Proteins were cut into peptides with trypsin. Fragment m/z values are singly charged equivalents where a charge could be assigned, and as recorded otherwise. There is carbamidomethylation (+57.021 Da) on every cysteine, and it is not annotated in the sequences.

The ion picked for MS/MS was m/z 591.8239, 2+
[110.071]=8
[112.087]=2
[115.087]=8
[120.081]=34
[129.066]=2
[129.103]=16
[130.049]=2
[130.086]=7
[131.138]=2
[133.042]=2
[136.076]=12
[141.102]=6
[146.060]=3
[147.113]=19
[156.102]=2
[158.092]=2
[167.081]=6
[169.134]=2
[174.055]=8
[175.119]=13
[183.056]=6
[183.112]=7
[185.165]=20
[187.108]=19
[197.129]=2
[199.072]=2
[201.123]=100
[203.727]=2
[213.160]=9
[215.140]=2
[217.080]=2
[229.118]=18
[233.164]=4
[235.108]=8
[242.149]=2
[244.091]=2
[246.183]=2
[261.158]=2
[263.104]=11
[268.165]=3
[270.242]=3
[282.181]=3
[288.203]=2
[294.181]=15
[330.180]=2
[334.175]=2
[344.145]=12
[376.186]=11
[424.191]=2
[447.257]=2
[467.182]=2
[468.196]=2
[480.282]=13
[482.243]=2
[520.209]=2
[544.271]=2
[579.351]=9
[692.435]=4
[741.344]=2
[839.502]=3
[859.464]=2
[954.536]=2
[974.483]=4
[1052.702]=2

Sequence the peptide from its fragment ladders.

The precursor has m/z 591.8239 and charge 2+, which gives a neutral mass of 1181.633 Da.

y series, C-terminal end first, starting from the mass of water plus a proton (19.018):
y1 147.113: +128.095 = K
y2 294.181: +147.068 = F
y4 480.282: +186.101 = perhaps S + V (order unknown)
y5 579.351: +99.069 = V
y6 692.435: +113.084 = L/I
y7 839.502: +147.067 = F
y8 954.536: +115.034 = D
Between the last y ion and the whole peptide (MH+): 228.10 = perhaps D + L/I, or E + V, or M + P, or N + N (order unknown)

Beginning at a proton (1.007), read the b ions from the N-terminus:
b2 229.118: +228.111 = perhaps D + L/I, or E + V, or M + P (order unknown)
b3 344.145: +115.027 = D

What the steps support is {228.111}DFLV{186.101}FK; they leave the rest open. Read L as L or I.

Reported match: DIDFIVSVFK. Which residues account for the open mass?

- DI: calculated 228.111, observed 228.111
- SV: calculated 186.100, observed 186.101
Its calculated mass is 1181.633 Da, and the precursor gives 1181.633.

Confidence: firm, 99%
Peaks accounted for:
  120.081 F immonium
  129.103 y1-H2O
  130.086 y1-NH3
  147.113 y1
  185.165 internal IV-CO
  187.108 internal VS
  201.123 a2
  213.160 internal IV
  229.118 b2
  233.164 internal FI-CO
  235.108 internal DF-CO
  261.158 internal FI
  263.104 internal DF
  294.181 y2
  334.175 internal SVF
  344.145 b3
  376.186 internal IDF
  447.257 internal FIVS
  480.282 y4
  579.351 y5
  692.435 y6
  839.502 y7
  954.536 y8